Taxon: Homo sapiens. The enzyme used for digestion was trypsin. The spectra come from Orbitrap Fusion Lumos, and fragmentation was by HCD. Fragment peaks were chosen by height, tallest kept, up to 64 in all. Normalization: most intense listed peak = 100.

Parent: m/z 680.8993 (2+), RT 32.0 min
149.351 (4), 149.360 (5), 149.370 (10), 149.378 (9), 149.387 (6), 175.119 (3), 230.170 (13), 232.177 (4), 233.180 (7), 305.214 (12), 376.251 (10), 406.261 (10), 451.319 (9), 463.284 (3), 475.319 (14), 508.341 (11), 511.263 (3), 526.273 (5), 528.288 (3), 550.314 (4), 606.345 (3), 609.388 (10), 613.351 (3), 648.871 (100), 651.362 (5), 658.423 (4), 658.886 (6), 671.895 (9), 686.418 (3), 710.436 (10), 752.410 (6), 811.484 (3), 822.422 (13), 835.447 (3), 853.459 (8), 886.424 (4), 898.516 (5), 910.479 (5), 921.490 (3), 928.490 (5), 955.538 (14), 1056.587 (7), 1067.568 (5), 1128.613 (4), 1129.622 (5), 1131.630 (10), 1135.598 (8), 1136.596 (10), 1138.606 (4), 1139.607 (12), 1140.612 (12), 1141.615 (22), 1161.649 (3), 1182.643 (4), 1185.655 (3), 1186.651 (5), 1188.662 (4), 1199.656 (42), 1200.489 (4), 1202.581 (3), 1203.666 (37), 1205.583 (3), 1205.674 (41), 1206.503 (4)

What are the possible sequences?
[TMTpro]-TGSTTTGK[TMTpro]
How sure: secure, 99%

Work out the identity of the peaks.
305.214 cleaved tag, 406.261 b1, 451.319 y1, 463.284 b2, 508.341 y2, 550.314 b3, 609.388 y3, 651.362 b4, 671.895 p-18^2, 710.436 y4, 752.410 b5, 811.484 y5, 835.447 b6-18, 853.459 b6, 898.516 y6, 910.479 b7, 955.538 y7

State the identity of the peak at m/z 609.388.
The signal at m/z 609.388 is annotated y3: the last 3 residues (TGK), charge 1+.

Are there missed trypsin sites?
No missed sites.

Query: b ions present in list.
b1, b2, b3, b4, b5, b6 and b7.